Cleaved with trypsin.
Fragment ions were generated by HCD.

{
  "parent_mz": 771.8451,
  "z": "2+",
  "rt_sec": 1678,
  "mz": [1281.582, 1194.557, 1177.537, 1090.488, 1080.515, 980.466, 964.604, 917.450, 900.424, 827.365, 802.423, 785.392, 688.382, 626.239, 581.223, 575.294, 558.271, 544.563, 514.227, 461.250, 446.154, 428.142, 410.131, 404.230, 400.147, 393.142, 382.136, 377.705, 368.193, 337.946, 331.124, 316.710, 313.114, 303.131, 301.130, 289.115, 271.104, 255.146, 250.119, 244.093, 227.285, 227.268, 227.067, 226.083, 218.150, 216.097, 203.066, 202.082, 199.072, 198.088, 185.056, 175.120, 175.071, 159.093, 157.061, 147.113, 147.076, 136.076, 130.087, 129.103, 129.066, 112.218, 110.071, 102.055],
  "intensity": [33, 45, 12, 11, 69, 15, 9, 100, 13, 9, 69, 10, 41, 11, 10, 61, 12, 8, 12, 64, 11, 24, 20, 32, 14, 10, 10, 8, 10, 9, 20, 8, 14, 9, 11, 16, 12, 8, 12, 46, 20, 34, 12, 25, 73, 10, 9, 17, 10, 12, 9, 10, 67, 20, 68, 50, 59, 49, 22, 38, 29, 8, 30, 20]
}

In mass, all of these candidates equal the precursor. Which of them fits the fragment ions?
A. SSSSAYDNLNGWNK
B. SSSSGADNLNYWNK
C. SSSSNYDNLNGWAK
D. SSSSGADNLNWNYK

Which one? C, SSSSNYDNLNGWAK. b and y ions with a match: 4 for A, 4 for B, 13 for C and 4 for D.

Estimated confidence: 0.99
Peak annotations: 129.103 [y1-H2O], 130.087 [y1-NH3], 136.076 [imm. Y], 147.076 [a2], 147.113 [y1], 157.061 [b2-H2O], 159.093 [imm. W], 175.071 [b2], 202.082 [int(SN)], 218.150 [y2], 244.093 [b3-H2O], 271.104 [int(SSN-H2O)], 289.115 [int(SSN)], 331.124 [b4-H2O], 393.142 [int(NYD)], 404.230 [y3], 446.154 [b5-NH3], 461.250 [y4], 558.271 [y5-NH3], 575.294 [y5], 626.239 [b6], 688.382 [y6], 785.392 [y7-NH3], 802.423 [y7], 900.424 [y8-NH3], 917.450 [y8], 1080.515 [y9], 1177.537 [y10-NH3], 1194.557 [y10], 1281.582 [y11]